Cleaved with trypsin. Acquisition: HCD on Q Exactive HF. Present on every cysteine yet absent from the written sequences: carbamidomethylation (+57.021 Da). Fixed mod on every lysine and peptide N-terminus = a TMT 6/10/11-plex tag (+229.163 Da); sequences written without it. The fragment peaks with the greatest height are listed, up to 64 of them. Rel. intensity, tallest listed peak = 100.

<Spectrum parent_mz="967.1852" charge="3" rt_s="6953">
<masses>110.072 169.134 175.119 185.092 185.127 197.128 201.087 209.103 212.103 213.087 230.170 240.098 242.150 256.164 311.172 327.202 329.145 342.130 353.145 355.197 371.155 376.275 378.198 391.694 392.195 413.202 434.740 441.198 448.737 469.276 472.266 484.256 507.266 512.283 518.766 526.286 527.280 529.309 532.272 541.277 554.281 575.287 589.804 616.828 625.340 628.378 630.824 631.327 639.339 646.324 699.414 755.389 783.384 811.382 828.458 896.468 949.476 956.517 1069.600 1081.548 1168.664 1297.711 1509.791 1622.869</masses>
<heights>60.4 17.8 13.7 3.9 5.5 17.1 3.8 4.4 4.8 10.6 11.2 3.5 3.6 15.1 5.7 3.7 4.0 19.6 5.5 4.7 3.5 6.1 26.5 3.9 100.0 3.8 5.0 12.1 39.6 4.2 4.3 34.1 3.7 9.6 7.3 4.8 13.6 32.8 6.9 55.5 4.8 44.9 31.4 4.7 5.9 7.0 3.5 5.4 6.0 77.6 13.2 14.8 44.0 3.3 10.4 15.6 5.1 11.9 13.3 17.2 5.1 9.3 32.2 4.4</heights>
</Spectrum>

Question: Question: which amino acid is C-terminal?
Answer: R (arginine).

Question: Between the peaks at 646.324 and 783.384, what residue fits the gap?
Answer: The gap amounts to 137.060; the matching residue is histidine (H) at residue mass 137.059.

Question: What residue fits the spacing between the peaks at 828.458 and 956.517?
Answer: The observed gap, 128.059, agrees with the residue mass of glutamine (Q), 128.059.

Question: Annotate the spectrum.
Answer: 175.119 y1 +R | 529.309 y5 | 628.378 y6 +V | 699.414 y7 +A | 828.458 y8 +E | 956.517 y9 +Q | 1069.600 y10 +L | 1168.664 y11 +V | 1297.711 y12 +E | 1509.791 y14 +PD | 1622.869 y15 +L | 575.287 b3 +ETD | 646.324 b4 +A | 783.384 b5 +H | 392.195 b5^2 | 896.468 b6 +L | 448.737 b6^2 | 484.256 b7^2 +A | 1081.548 b8 +N | 541.277 b8^2 | 589.804 b9^2 +P | 639.339 b10^2 +V | 512.283 y5-NH3 | 532.272 b8-H2O^2 | 630.824 b10-NH3^2 | 755.389 a5 | 169.134 int PV-CO | 185.092 int PD-CO | 185.127 int LA | 197.128 int PV | 201.087 int EA | 209.103 int AH | 212.103 int NP | 213.087 int PD | 242.150 int LQ | 311.172 int NPV | 329.145 int QEA | 342.130 int PDE | 355.197 int PGSI | 441.198 int PDEV | 554.281 int PDEVL | 110.072 imm H | 230.170 cleaved tag | 631.327 b10-NH3^2 M+1

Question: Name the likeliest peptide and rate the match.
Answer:
1. ETDAHLANPVLPDEVLQEAVPGSIR (99%)

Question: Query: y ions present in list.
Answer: y1, y5, y6, y7, y8, y9, y10, y11, y12, y14 and y15.

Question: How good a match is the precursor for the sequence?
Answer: The calculated m/z is 967.1836, so the error is +1.6 ppm.